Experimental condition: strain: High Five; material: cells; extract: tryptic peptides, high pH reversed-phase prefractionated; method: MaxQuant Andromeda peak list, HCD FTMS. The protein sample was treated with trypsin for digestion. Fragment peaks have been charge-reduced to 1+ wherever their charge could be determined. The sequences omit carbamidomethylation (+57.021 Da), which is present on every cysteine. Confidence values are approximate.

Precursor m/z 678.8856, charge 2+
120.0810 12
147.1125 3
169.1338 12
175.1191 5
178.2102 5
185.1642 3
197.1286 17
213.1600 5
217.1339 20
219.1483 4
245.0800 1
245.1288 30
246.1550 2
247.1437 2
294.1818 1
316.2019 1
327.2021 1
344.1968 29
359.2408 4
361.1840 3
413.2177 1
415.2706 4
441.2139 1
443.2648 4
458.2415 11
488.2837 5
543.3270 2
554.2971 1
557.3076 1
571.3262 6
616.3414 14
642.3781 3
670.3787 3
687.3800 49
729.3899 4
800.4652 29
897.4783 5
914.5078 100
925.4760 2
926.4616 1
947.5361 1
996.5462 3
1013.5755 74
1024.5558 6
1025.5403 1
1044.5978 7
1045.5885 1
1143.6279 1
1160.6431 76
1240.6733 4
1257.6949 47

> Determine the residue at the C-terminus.
R = arginine.

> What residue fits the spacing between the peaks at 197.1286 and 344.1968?
The interval measures 147.0682 and matches phenylalanine (F), residue mass 147.0684.

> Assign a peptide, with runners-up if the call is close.
VPFVNLAQELAR (very high, 99%)

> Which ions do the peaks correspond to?
imm. F at 120.0810 | a2 at 169.1338 | y1 at 175.1191 | b2 at 197.1286 | PF-CO internal at 217.1339 | FV-CO internal at 219.1483 | PF internal at 245.1288 | y2 at 246.1550 | FV internal at 247.1437 | a3 at 316.2019 | VNL internal at 327.2021 | b3 at 344.1968 | y3 at 359.2408 | a4 at 415.2706 | b4 at 443.2648 | PFVN internal at 458.2415 | y4 at 488.2837 | b5 at 557.3076 | PFVNL internal at 571.3262 | y5 at 616.3414 | parent-NH3^2 at 670.3787 | y6 at 687.3800 | y7 at 800.4652 | y8-NH3 at 897.4783 | y8 at 914.5078 | y9-NH3 at 996.5462 | y9 at 1013.5755 | y10 at 1160.6431 | y11-NH3 at 1240.6733 | y11 at 1257.6949

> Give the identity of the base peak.
At m/z 914.5078 the ion is y8, which denotes the last 8 residues (NLAQELAR), charge 1+.

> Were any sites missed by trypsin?
None present.

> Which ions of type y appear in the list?
y1, y2, y3, y4, y5, y6, y7, y8, y9, y10 and y11.

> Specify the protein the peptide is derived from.
Mediator of RNA polymerase II transcription subunit 14 (LOC113492725, A0A7E5VD27, Trichoplusia ni), residues 637 to 648.